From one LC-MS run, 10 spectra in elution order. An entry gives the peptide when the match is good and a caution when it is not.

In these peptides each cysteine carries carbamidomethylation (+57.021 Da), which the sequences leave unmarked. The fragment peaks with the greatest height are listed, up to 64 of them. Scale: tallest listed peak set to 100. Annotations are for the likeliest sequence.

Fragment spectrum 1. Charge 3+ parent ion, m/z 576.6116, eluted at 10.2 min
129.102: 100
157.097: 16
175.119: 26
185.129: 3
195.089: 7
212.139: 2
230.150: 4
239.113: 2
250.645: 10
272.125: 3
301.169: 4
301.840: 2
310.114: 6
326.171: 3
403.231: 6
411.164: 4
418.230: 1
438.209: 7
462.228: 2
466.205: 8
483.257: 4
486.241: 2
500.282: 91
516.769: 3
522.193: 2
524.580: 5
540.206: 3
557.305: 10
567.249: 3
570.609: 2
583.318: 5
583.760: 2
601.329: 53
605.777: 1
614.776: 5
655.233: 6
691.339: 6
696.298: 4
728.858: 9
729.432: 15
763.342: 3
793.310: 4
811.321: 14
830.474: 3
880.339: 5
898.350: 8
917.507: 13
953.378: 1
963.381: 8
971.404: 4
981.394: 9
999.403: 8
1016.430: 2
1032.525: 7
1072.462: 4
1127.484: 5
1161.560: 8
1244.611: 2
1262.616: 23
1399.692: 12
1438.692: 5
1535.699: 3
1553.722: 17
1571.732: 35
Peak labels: 175.119 -> y1 | 403.231 -> y3 | 500.282 -> y4 | 250.645 -> y4^2 | 601.329 -> y5 | 301.169 -> y5^2 | 729.432 -> y6 | 830.474 -> y7 | 917.507 -> y8 | 1032.525 -> y9 | 516.769 -> y9^2 | 1262.616 -> y11 | 1399.692 -> y12 | 728.858 -> y13^2 | 486.241 -> y13^3 | 1571.732 -> y14 | 524.580 -> y14^3 | 157.097 -> b2 | 272.125 -> b3 | 466.205 -> b5 | 567.249 -> b6 | 696.298 -> b7 | 811.321 -> b8 | 898.350 -> b9 | 999.403 -> b10 | 1127.484 -> b11 | 614.776 -> b12^2 | 1438.692 -> b14 | 1553.722 -> b15 | 483.257 -> y4-NH3 | 583.318 -> y5-H2O | 1244.611 -> y11-H2O | 691.339 -> y12-H2O^2 | 793.310 -> b8-H2O | 880.339 -> b9-H2O | 981.394 -> b10-H2O | 605.777 -> b12-H2O^2 | 1535.699 -> b15-H2O | 129.102 -> a2 | 438.209 -> a5 | 971.404 -> a10 | 570.609 -> p-H2O^3 | 195.089 -> internal-GH | 212.139 -> internal-TK-H2O | 230.150 -> internal-TK | 239.113 -> internal-HT | 310.114 -> internal-N(deam)GH | 326.171 -> internal-PLD | 411.164 -> internal-N(deam)GHT | 418.230 -> internal-STKT
First choice: GVN(deam)GHTEDSTKTPLDR
Conf.: near certain
Formula: C70H114N22O29
Calculated monoisotopic mass: 1726.8122 Da
Explained intensity: 91%
Order not shown by the fragments: G1-V2

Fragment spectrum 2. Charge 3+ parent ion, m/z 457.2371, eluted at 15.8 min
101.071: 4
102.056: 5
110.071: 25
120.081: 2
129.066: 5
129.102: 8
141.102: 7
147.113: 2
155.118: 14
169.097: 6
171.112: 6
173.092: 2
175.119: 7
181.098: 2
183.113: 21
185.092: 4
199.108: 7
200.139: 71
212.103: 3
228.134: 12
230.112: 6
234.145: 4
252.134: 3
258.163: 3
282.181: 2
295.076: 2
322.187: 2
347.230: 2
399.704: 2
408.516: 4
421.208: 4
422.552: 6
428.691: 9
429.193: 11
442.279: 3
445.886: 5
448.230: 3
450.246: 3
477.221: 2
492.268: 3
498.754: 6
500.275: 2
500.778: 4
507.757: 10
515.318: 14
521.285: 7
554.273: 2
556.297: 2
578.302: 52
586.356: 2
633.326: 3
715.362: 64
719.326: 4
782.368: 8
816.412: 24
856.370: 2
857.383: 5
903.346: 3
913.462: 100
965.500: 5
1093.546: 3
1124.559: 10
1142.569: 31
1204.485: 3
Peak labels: 175.119 -> y1 | 322.187 -> y2 | 450.246 -> y3 | 521.285 -> y4 | 578.302 -> y5 | 715.362 -> y6 | 816.412 -> y7 | 913.462 -> y8 | 507.757 -> y9^2 | 1142.569 -> y11 | 228.134 -> b2 | 399.704 -> y7-H2O^2 | 448.230 -> y8-H2O^2 | 498.754 -> y9-H2O^2 | 1124.559 -> y11-H2O | 200.139 -> a2 | 129.066 -> internal-GA | 171.112 -> internal-LG | 173.092 -> internal-AT | 181.098 -> internal-TP-H2O | 199.108 -> internal-TP | 212.103 -> internal-GAT-H2O | 230.112 -> internal-GAT | 101.071 -> Imm-Q | 110.071 -> Imm-H | 120.081 -> Imm-F
First choice: NLGATPTHGAQFR
Conf.: near certain
Formula: C59H92N20O18
Calculated monoisotopic mass: 1368.6898 Da
Explained intensity: 71%
Order not shown by the fragments: N1-L2, G3-A4

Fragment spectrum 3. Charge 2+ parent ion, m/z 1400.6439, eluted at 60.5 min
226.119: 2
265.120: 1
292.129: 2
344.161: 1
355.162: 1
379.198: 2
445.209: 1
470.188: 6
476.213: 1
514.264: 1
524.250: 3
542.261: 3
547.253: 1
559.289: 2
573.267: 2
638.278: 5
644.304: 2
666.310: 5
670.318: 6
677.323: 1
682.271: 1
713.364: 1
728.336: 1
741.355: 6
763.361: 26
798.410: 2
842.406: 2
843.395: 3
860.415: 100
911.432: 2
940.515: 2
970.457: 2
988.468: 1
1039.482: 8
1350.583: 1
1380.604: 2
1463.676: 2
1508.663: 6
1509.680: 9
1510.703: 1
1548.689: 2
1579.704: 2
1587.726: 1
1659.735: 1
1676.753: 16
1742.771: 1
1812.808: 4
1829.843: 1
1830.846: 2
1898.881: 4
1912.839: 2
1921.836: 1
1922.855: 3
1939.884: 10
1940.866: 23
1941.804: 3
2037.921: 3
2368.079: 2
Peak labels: 666.310 -> y6 | 763.361 -> y7 | 860.415 -> y8 | 988.468 -> y9 | 1587.726 -> y14 | 1898.881 -> y17 | 2368.079 -> y21 | 265.120 -> b2 | 1350.583 -> b12 | 1463.676 -> b13 | 1812.808 -> b16 | 1940.866 -> b17 | 2037.921 -> b18 | 842.406 -> y8-H2O | 843.395 -> y8-NH3 | 970.457 -> y9-H2O | 344.161 -> b3-H2O | 1922.855 -> b17-H2O | 226.119 -> internal-PQ | 292.129 -> internal-YQ | 355.162 -> internal-PQE | 379.198 -> internal-PPPS | 445.209 -> internal-PPSY | 470.188 -> internal-PQED | 476.213 -> internal-PSYQ | 542.261 -> internal-PPPSY | 547.253 -> internal-PSYQA | 573.267 -> internal-PPSYQ | 638.278 -> internal-PAPQED | 644.304 -> internal-PPSYQA | 670.318 -> internal-PPPSYQ | 677.323 -> internal-PDVHLD | 682.271 -> internal-PQEDPD
First choice: YTPAPQEDPDVHLDYAQPPPSYQAT
Conf.: very likely
Formula: C126H178N30O43
Calculated monoisotopic mass: 2799.2664 Da
Explained intensity: 71%
Order not shown by the fragments: Y1-T2, P3-A4, P5-D8, P9-V11, D14-A16, P20-T25

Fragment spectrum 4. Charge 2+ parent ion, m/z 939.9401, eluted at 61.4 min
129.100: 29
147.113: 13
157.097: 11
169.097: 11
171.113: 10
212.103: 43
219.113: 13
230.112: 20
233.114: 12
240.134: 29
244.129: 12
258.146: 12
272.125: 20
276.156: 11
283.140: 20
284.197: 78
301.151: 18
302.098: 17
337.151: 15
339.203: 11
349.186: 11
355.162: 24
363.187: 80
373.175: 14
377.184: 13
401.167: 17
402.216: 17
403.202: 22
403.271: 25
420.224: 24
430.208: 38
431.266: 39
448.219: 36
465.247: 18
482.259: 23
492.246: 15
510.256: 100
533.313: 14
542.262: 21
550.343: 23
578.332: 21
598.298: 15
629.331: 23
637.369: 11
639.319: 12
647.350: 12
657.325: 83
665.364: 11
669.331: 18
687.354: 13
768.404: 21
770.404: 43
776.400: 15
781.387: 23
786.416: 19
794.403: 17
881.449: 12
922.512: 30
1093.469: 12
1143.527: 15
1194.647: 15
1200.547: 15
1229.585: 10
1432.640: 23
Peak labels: 233.114 -> y2 | 1093.469 -> y12 | 230.112 -> b3 | 377.184 -> b4 | 448.219 -> b5 | 687.354 -> b8 | 786.416 -> b9 | 272.125 -> y3-H2O | 212.103 -> b3-H2O | 430.208 -> b5-H2O | 598.298 -> b7-H2O | 669.331 -> b8-H2O | 768.404 -> b9-H2O | 349.186 -> a4 | 420.224 -> a5
First choice: GTAFAPAAVGSGSATVEDGVD
Conf.: very likely
Formula: C79H123N21O32
Calculated monoisotopic mass: 1877.8643 Da
Explained intensity: 21%
Order not shown by the fragments: G1-A3, P6-A8, G10-G19, V20-D21

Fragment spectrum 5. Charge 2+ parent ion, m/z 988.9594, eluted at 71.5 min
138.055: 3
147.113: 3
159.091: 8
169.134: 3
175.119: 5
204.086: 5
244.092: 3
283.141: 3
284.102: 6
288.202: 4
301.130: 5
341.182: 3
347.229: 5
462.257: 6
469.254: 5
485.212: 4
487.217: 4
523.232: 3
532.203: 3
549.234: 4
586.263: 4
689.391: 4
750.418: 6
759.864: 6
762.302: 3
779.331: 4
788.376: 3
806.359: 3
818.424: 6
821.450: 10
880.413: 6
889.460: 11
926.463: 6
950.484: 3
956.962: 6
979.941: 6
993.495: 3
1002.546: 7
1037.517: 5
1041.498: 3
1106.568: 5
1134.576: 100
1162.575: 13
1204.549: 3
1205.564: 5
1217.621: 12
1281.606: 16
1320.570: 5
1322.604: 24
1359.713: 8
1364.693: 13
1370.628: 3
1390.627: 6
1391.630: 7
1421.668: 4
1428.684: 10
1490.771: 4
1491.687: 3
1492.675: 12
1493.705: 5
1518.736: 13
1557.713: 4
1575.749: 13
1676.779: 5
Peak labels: 147.113 -> y1 | 347.229 -> y3 | 462.257 -> y4 | 689.391 -> y6 | 818.424 -> y7 | 889.460 -> y8 | 1002.546 -> y9 | 1162.575 -> y10 | 1322.604 -> y11 | 1421.668 -> y12 | 1518.736 -> y13 | 759.864 -> y13^2 | 1575.749 -> y14 | 788.376 -> y14^2 | 1676.779 -> y15 | 301.130 -> b2 | 1557.713 -> y14-H2O | 284.102 -> b2-NH3 | 979.941 -> p-H2O^2 | 159.091 -> Imm-W
First choice: WNTGPVCCLAEQVDSLK
Conf.: very likely
Formula: C84H133N23O28S2
Calculated monoisotopic mass: 1975.9132 Da
Explained intensity: 31%
Order not shown by the fragments: W1-N2, Q12-V13, S15-L16

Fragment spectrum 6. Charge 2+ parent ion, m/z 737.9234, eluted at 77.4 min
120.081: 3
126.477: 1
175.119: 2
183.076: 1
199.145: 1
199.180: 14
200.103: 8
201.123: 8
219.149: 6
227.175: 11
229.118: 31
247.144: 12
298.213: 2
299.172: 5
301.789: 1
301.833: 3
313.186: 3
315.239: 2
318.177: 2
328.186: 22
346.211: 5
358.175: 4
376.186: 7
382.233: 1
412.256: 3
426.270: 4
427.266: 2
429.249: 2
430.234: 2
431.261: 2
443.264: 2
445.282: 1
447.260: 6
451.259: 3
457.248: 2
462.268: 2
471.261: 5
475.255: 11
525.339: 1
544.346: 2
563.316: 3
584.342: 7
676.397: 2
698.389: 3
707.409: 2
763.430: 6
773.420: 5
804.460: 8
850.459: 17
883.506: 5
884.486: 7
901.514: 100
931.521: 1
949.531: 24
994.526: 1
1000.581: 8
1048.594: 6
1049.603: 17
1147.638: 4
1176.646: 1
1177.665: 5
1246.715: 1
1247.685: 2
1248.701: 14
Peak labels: 318.177 -> y3 | 431.261 -> y4 | 544.346 -> y5 | 707.409 -> y6 | 804.460 -> y7 | 901.514 -> y8 | 451.259 -> y8^2 | 1000.581 -> y9 | 1246.715 -> y11 | 229.118 -> b2 | 328.186 -> b3 | 475.255 -> b4 | 884.486 -> y8-NH3 | 457.248 -> b4-H2O | 201.123 -> a2 | 447.260 -> a4 | 199.180 -> internal-LL-CO | 219.149 -> internal-VF-CO | 227.175 -> internal-LL | 247.144 -> internal-VF | 346.211 -> internal-VFV | 358.175 -> internal-PPY | 376.186 -> internal-EVF | 443.264 -> internal-VFVP | 471.261 -> internal-PPYL | 584.342 -> internal-PPYLL | 698.389 -> internal-PPYLLN | 120.081 -> Imm-F
First choice: VEVFVPPYLLNGK
Conf.: very likely
Formula: C72H111N15O18
Calculated monoisotopic mass: 1473.8232 Da
Explained intensity: 65%
Order not shown by the fragments: V1-E2, N11-K13

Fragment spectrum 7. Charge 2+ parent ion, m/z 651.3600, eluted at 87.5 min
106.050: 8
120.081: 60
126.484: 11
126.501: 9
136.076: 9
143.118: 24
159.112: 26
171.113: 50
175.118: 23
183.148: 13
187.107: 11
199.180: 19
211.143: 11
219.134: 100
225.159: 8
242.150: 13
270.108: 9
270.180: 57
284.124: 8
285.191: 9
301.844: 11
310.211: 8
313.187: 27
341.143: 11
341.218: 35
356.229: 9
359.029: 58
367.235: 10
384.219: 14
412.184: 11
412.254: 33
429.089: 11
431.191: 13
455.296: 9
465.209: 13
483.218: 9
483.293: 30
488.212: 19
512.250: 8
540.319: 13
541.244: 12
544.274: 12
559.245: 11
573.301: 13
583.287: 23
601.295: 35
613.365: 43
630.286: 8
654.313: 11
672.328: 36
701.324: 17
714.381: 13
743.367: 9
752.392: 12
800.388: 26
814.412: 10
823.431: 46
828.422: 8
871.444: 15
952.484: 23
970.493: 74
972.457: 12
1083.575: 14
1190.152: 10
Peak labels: 106.050 -> y1 | 219.134 -> y2 | 171.113 -> b2 | 270.180 -> b3 | 341.218 -> b4 | 412.254 -> b5 | 483.293 -> b6 | 540.319 -> b7 | 752.392 -> b9 | 823.431 -> b10 | 970.493 -> b11 | 1083.575 -> b12 | 952.484 -> b11-H2O | 143.118 -> a2 | 455.296 -> a6 | 242.150 -> internal-VAA | 270.108 -> internal-GPD | 284.124 -> internal-PDA | 313.187 -> internal-VAAA | 341.143 -> internal-AGPD | 431.191 -> internal-PDAF | 544.274 -> internal-PDAFI | 120.081 -> Imm-F
First choice: GLVAAAGPDAFIIS
Conf.: near certain
Formula: C60H96N14O18
Calculated monoisotopic mass: 1300.7027 Da
Explained intensity: 51%
Order not shown by the fragments: G1-L2, P8-D9

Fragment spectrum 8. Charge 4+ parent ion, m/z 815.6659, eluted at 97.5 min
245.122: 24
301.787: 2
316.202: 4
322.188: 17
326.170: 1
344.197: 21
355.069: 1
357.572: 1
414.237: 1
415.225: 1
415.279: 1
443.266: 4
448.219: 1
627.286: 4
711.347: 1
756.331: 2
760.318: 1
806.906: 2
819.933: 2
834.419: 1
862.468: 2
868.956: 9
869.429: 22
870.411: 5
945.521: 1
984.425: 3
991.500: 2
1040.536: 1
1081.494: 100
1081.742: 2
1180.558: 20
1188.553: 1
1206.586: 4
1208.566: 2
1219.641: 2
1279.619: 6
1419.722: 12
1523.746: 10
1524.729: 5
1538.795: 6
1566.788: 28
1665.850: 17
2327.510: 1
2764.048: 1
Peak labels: 322.188 -> y2 | 627.286 -> y4 | 756.331 -> y5 | 869.429 -> y6 | 984.425 -> y7 | 1081.494 -> y8 | 1180.558 -> y9 | 1279.619 -> y10 | 1523.746 -> y12 | 414.237 -> b4 | 862.468 -> b8 | 1419.722 -> b15 | 1566.788 -> b16 | 1665.850 -> b17 | 868.956 -> b18^2 | 1040.536 -> b21^2 | 1538.795 -> a16 | 326.170 -> internal-PDL | 344.197 -> internal-PFV | 443.266 -> internal-PFVV | 760.318 -> internal-PDLEW(kyn)D
First choice: KGLDTPIHVDAASGGFVAPFVVPDLEW(kyn)DFR
Conf.: toss-up

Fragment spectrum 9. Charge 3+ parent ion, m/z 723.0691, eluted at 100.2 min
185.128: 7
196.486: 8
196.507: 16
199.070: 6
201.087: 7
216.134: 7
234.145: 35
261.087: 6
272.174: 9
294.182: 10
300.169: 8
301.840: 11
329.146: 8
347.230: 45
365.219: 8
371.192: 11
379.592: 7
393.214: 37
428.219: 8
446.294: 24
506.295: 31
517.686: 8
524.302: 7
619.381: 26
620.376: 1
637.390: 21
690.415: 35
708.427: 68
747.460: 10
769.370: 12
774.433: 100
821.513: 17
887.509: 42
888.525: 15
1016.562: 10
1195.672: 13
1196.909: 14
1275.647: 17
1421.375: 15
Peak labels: 234.145 -> y2 | 347.230 -> y3 | 446.294 -> y4 | 774.433 -> y7 | 887.509 -> y8 | 1016.562 -> y9 | 1275.647 -> y12 | 524.302 -> b5 | 637.390 -> b6 | 708.427 -> b7 | 821.513 -> b8 | 216.134 -> y2-H2O | 393.214 -> b4-H2O | 506.295 -> b5-H2O | 619.381 -> b6-H2O | 690.415 -> b7-H2O | 185.128 -> internal-LA | 329.146 -> internal-N(deam)NV | 371.192 -> internal-AIAD
First choice: EPLALLAIADGSEIN(deam)NVVLSK
Conf.: toss-up
Other contenders: EPLALLAIADGSEINN(deam)VVLSK, toss-up

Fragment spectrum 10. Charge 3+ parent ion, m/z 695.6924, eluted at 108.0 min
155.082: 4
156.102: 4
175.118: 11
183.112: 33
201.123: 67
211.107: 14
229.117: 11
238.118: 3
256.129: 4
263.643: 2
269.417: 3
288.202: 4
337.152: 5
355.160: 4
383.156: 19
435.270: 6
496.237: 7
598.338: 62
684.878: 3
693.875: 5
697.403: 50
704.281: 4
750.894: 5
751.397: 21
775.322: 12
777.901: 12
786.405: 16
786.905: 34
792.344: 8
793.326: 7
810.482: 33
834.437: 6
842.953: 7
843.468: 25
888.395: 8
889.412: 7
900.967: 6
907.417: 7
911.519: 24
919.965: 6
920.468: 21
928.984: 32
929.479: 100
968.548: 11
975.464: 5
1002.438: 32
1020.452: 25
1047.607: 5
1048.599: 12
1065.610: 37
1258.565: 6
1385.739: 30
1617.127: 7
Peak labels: 175.118 -> y1 | 288.202 -> y2 | 435.270 -> y3 | 598.338 -> y4 | 697.403 -> y5 | 810.482 -> y6 | 911.519 -> y7 | 968.548 -> y8 | 1065.610 -> y9 | 750.894 -> y13^2 | 786.405 -> y14^2 | 842.953 -> y15^2 | 928.984 -> y17^2 | 229.117 -> b2 | 793.326 -> b8 | 1020.452 -> b10 | 1047.607 -> y9-H2O | 1048.599 -> y9-NH3 | 777.901 -> y14-NH3^2 | 834.437 -> y15-NH3^2 | 919.965 -> y17-H2O^2 | 920.468 -> y17-NH3^2 | 211.107 -> b2-H2O | 383.156 -> b4-H2O | 496.237 -> b5-H2O | 704.281 -> b7-H2O | 775.322 -> b8-H2O | 888.395 -> b9-H2O | 1002.438 -> b10-H2O | 1258.565 -> b13-NH3 | 201.123 -> a2 | 155.082 -> internal-PG | 238.118 -> internal-PGT-H2O | 256.129 -> internal-PGT
First choice: EVGDLADAINPGTLVYFIR + a sodium ion in place of a proton (+21.982 Da) (site open)
Conf.: very likely

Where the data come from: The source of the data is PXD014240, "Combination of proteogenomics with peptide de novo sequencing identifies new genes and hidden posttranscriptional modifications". Origin (species): Sordaria macrospora. Experimental condition: strain: R19027 (wild type); genotype: wild type; genome: PRJNA391581; material: mycelium; time: 7 days; medium: BMM liquid medium; method: trypsin digestion, pH 8. The proteins underwent trypsin digestion.